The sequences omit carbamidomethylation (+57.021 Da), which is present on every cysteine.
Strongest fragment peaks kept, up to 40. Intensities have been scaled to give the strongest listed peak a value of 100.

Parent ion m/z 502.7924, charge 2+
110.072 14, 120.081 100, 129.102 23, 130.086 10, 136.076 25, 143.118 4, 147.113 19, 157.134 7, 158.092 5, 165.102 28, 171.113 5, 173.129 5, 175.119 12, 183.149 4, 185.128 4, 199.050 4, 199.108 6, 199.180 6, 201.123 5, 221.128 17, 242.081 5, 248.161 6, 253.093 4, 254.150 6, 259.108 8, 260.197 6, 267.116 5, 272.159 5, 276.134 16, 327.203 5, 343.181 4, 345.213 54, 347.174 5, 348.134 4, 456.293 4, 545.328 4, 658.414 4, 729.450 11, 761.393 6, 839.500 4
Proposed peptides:
1) FQALSIPTK (confident, 99%)
Modifications: none
Theoretical neutral mass: 1003.5702 Da
Error: +0.0 ppm
Explained intensity: 66%
Bonds covered: 6 of 8
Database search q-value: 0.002
Precursor neutral mass: 1003.570 Da
Termini: one end was not made by the enzyme
Marked peaks: immonium F (120.081), y1-H2O (129.102), y1-NH3 (130.086), y1 (147.113), internal AL-CO (157.134), internal PT-CO (171.113), internal LS-CO (173.129), internal AL (185.128), internal PT (199.108), internal LS (201.123), y2 (248.161), internal ALS-H2O (254.150), b2-NH3 (259.108), internal ALS (272.159), b2 (276.134), y3-H2O (327.203), y3 (345.213), b3 (347.174), y5 (545.328), y6 (658.414), y7 (729.450), y8-H2O (839.500)

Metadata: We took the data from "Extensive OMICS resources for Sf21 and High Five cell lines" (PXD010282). The study's record names Spodoptera frugiperda and Trichoplusia ni. Sample conditions: strain: Sf21; material: cells; extract: tryptic peptides, high pH reversed-phase prefractionated; method: MaxQuant Andromeda peak list, HCD FTMS. Peptides were generated by digestion with trypsin. Note that fragments of known charge are reported as if singly charged.